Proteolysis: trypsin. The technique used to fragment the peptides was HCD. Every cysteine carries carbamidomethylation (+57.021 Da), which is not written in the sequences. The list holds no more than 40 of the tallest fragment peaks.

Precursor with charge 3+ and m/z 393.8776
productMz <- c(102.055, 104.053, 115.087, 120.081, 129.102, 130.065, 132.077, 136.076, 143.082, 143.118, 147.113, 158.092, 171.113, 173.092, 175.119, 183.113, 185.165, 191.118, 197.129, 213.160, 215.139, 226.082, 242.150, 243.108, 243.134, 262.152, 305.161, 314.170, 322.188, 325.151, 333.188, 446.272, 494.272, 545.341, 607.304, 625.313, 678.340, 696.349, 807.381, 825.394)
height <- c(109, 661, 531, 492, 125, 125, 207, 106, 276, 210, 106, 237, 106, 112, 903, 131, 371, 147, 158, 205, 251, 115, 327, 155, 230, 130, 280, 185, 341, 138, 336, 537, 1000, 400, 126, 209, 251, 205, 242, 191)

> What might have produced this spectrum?
AAVLEAMTAFR, probability 99%

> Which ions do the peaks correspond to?
102.06 imm(E); 104.05 imm(M); 115.09 a2; 120.08 imm(F); 143.08 b2; 143.12 int(AV-CO); 158.09 y1-NH3; 171.11 int(AV); 173.09 int(TA); 175.12 y1; 185.17 int(VL-CO); 213.16 int(VL); 215.14 int(LE-CO); 242.15 b3; 243.13 int(LE); 305.16 y2-NH3; 314.17 int(LEA); 322.19 y2; 494.27 y4; 607.30 y5-H2O; 625.31 y5; 678.34 y6-H2O; 696.35 y6; 807.38 y7-H2O; 825.39 y7

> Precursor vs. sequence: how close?
The computed m/z is 393.8779; the error is therefore -0.7 ppm.

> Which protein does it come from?
Delta-aminolevulinic acid dehydratase (ALAD, P13716), residues 298 to 308.

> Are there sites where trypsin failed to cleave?
Zero.